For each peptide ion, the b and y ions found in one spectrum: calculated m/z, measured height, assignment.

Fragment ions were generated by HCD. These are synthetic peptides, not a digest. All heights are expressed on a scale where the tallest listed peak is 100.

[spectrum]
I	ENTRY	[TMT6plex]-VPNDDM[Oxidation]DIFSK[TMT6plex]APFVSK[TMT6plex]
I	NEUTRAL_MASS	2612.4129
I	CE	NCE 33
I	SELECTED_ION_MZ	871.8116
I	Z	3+
329.239 = 100 (b1)
806.497 = 36 (y5)
791.492 = 17 (y10^2+)
463.308 = 15 (y2)
877.534 = 12 (y6)
376.276 = 10 (y1)
655.361 = 10 (b4)
770.388 = 8 (b5)
562.376 = 7 (y3)
617.900 = 7 (y7^2+)
661.416 = 7 (y8^2+)
734.950 = 7 (y9^2+)
1143.098 = 7 (y16^2+)
904.469 = 5 (b12^2+)
849.006 = 3 (y11^2+)
868.950 = 3 (b11^2+)
1032.451 = 3 (b7)
709.445 = 2 (y4)
922.523 = 2 (y12^2+)

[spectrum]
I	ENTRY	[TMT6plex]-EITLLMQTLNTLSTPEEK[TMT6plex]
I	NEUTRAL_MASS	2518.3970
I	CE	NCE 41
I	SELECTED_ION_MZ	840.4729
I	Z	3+
799.513 = 100 (b5)
731.414 = 71 (y4)
686.429 = 69 (b4)
376.276 = 36 (y1)
573.345 = 33 (b3)
930.553 = 33 (b6)
505.318 = 18 (y2)
919.493 = 18 (y6)
472.297 = 13 (b2)
634.361 = 13 (y3)
1058.612 = 12 (b7)
832.461 = 11 (y5)
359.213 = 10 (b1)
366.210 = 6 (y4^2+)
1032.578 = 5 (y7)
1159.659 = 5 (b8)

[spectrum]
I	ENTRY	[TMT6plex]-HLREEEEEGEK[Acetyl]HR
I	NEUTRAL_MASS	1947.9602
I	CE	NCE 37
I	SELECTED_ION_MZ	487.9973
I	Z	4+
576.796 = 100 (b7^2+)
512.275 = 86 (b6^2+)
482.283 = 68 (y3)
175.119 = 66 (y1)
312.178 = 60 (y2)
641.317 = 44 (b8^2+)
669.828 = 43 (b9^2+)
668.347 = 37 (y5)
241.645 = 35 (y3^2+)
447.753 = 30 (b5^2+)
734.349 = 30 (b10^2+)
334.677 = 22 (y5^2+)
611.326 = 18 (y4)
156.593 = 14 (y2^2+)
367.229 = 14 (b1)
797.390 = 10 (y6)
819.402 = 7 (b11^2+)
384.866 = 6 (b7^3+)
318.711 = 5 (b3^2+)
341.852 = 5 (b6^3+)

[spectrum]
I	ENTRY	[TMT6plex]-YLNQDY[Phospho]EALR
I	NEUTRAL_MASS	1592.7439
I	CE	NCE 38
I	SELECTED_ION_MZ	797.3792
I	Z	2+
175.119 = 100 (y1)
393.234 = 79 (b1)
863.446 = 51 (b5)
731.312 = 48 (y5)
506.318 = 39 (b2)
359.240 = 38 (y3)
748.419 = 31 (b4)
620.361 = 25 (b3)
288.203 = 20 (y2)
1088.441 = 12 (y8)
1201.525 = 12 (y9)
1235.518 = 10 (b7)
1419.640 = 9 (b9)
1306.555 = 7 (b8)
488.283 = 6 (y4)
1106.476 = 6 (b6)
974.398 = 2 (y7)

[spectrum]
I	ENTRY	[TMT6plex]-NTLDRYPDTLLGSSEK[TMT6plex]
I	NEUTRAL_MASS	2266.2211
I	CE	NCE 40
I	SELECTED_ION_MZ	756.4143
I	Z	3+
376.276 = 100 (y1)
736.404 = 75 (y5)
602.812 = 66 (b8^2+)
673.372 = 57 (b4)
415.240 = 32 (b5^2+)
849.488 = 30 (y6)
344.213 = 28 (b1)
445.261 = 25 (b2)
592.350 = 23 (y3)
679.382 = 23 (y4)
558.345 = 21 (b3)
1063.620 = 20 (y8)
505.318 = 19 (y2)
1204.616 = 18 (b8)
653.335 = 12 (b9^2+)
962.572 = 11 (y7)
797.936 = 10 (y12^2+)
794.930 = 9 (b12^2+)
829.473 = 9 (b5)
1275.699 = 9 (y10)
709.878 = 7 (b10^2+)
496.772 = 6 (b6^2+)
545.298 = 5 (b7^2+)
766.420 = 5 (b11^2+)
838.446 = 5 (b13^2+)
1305.664 = 4 (b9)

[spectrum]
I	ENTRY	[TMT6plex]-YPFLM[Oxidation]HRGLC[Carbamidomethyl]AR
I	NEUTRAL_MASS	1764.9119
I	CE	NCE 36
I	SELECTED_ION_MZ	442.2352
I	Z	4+
393.234 = 100 (b1)
637.355 = 29 (b3)
435.230 = 24 (y7^2+)
175.119 = 13 (y1)
576.292 = 13 (y5)
508.747 = 11 (y8^2+)
490.286 = 9 (b2)
565.289 = 7 (y9^2+)
366.700 = 6 (y6^2+)
406.187 = 4 (y3)
750.439 = 4 (b4)
290.489 = 3 (y7^3+)
246.156 = 2 (y2)
519.271 = 2 (y4)
377.195 = 1 (y9^3+)
638.824 = 1 (y10^2+)

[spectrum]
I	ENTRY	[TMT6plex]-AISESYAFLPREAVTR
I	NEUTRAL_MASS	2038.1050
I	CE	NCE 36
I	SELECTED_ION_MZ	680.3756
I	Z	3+
175.119 = 100 (y1)
951.498 = 91 (b7)
717.398 = 88 (b5)
301.207 = 53 (b1)
813.418 = 53 (y14^2+)
880.461 = 47 (b6)
630.366 = 44 (b4)
933.004 = 44 (b15^2+)
414.291 = 41 (b2)
1098.567 = 38 (b8)
869.960 = 34 (y15^2+)
705.380 = 31 (y12^2+)
446.272 = 28 (y4)
832.946 = 22 (b13^2+)
882.480 = 22 (b14^2+)
414.738 = 16 (y7^2+)
828.469 = 16 (y7)
501.323 = 12 (b3)
575.315 = 12 (y5)
769.902 = 12 (y13^2+)
1211.651 = 12 (b9)
732.906 = 9 (b11^2+)
276.167 = 6 (y2)
375.235 = 6 (y3)
544.814 = 6 (y9^2+)
580.333 = 6 (y10^2+)
661.864 = 6 (y11^2+)
797.427 = 6 (b12^2+)

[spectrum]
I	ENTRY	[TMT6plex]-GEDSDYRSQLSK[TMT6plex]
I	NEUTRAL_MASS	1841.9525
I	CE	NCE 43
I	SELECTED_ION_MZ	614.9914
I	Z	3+
733.320 = 100 (b5)
555.827 = 99 (y7^2+)
463.308 = 53 (y2)
531.261 = 52 (b3)
576.392 = 27 (y3)
376.276 = 23 (y1)
791.482 = 23 (y5)
416.234 = 16 (b2)
656.857 = 12 (y9^2+)
618.293 = 11 (b4)
287.192 = 8 (b1)
896.383 = 8 (b6)
704.450 = 7 (y4)
526.746 = 4 (b7^2+)
474.295 = 3 (y6^2+)
714.370 = 3 (y10^2+)
690.833 = 1 (b10^2+)

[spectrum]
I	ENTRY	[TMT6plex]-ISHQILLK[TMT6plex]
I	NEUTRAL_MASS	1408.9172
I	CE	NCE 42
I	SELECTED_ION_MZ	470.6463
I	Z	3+
430.286 = 100 (b2)
376.276 = 94 (y1)
348.206 = 89 (b4^2+)
567.345 = 86 (b3)
489.360 = 81 (y2)
602.444 = 55 (y3)
343.254 = 41 (b1)
284.176 = 28 (b3^2+)
715.528 = 13 (y4)
695.404 = 10 (b4)
404.748 = 4 (b5^2+)

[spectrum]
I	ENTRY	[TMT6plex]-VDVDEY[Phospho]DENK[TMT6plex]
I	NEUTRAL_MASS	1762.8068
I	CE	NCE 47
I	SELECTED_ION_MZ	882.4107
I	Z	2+
444.266 = 100 (b2)
329.239 = 30 (b1)
658.361 = 27 (b4)
376.276 = 20 (y1)
490.319 = 12 (y2)
619.361 = 9 (y3)
543.334 = 7 (b3)
787.404 = 6 (b5)
734.388 = 2 (y4)
1145.460 = 2 (b7)

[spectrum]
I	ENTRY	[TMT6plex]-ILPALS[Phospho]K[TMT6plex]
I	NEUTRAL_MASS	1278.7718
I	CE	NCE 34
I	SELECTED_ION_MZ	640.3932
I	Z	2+
456.338 = 100 (b2)
343.254 = 84 (b1)
376.276 = 35 (y1)
624.428 = 7 (b4)
737.512 = 5 (b5)
824.448 = 4 (y5)
412.728 = 2 (y5^2+)
469.270 = 2 (y6^2+)
543.274 = 2 (y2)
553.391 = 2 (b3)
937.532 = 2 (y6)

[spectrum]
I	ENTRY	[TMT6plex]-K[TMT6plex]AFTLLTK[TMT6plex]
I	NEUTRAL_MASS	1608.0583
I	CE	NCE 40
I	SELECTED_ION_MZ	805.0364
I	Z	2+
805.534 = 100 (b3)
587.428 = 51 (b1)
376.276 = 37 (y1)
477.323 = 30 (y2)
906.581 = 30 (b4)
1019.665 = 30 (b5)
804.539 = 27 (y5)
658.465 = 24 (b2)
1132.749 = 22 (b6)
1022.645 = 20 (y7)
590.407 = 19 (y3)
703.492 = 12 (y4)
951.608 = 11 (y6)
453.794 = 9 (b4^2+)
1233.797 = 9 (b7)
510.336 = 8 (b5^2+)
566.878 = 4 (b6^2+)
617.402 = 1 (b7^2+)

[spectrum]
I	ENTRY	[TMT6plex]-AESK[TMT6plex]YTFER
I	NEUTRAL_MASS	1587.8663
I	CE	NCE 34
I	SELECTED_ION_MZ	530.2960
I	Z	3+
707.885 = 100 (b8^2+)
175.119 = 98 (y1)
569.829 = 58 (b6^2+)
643.363 = 44 (b7^2+)
519.305 = 29 (b5^2+)
437.774 = 24 (b4^2+)
580.319 = 21 (y7^2+)
430.250 = 13 (b2)
644.840 = 11 (y8^2+)
301.207 = 8 (b1)
715.341 = 5 (y5)
451.230 = 4 (y3)
226.119 = 2 (y3^2+)
304.162 = 2 (y2)
517.282 = 2 (b3)
536.803 = 2 (y6^2+)
552.278 = 2 (y4)